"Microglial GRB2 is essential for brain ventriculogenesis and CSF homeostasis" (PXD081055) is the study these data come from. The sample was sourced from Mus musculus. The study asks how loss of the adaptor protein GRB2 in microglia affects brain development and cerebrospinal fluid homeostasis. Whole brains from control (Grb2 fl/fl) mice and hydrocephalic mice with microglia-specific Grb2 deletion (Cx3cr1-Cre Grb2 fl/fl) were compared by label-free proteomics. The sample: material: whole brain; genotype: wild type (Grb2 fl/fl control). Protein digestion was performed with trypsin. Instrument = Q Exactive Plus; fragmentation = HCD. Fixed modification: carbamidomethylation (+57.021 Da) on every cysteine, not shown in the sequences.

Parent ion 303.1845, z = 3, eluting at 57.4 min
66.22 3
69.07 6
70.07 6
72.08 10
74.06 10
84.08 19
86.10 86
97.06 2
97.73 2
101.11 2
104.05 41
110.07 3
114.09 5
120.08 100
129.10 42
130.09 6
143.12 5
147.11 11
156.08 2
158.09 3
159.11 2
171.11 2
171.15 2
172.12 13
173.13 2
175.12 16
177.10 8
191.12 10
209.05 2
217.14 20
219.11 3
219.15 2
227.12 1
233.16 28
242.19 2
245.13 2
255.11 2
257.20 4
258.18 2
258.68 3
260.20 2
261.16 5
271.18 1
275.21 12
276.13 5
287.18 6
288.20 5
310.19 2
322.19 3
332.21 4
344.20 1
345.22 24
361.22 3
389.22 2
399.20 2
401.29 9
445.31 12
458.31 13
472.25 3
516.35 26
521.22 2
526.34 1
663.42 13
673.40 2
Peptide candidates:
1. MIFAGIKK - 90%
Formula: C43H74N10O9S
Calculated monoisotopic mass: 906.5361 Da
Explained intensity: 74%
Bonds covered: 5 of 7
Observed mass: 906.532 Da
Fragment ions:
- y1++, 74.06
- immonium K-NH3, 84.08
- immonium L/I, 86.10
- immonium K, 101.11
- immonium M, 104.05
- immonium F, 120.08
- y1-H2O+, 129.10
- y1-NH3+, 130.09
- GI-CO internal, 143.12
- y1+, 147.11
- GI internal, 171.11
- FA-CO internal, 191.12
- a2+, 217.14
- FA internal, 219.11
- b2-H2O+, 227.12
- IF-CO internal, 233.16
- IK internal, 242.19
- b2+, 245.13
- y2-H2O+, 257.20
- y2-NH3+, 258.18
- y5++, 258.68
- IF internal, 261.16
- y2+, 275.21
- FAG internal, 276.13
- y6++, 332.21
- IFAG internal, 389.22
- y4+, 445.31
- y5+, 516.35
- y6+, 663.42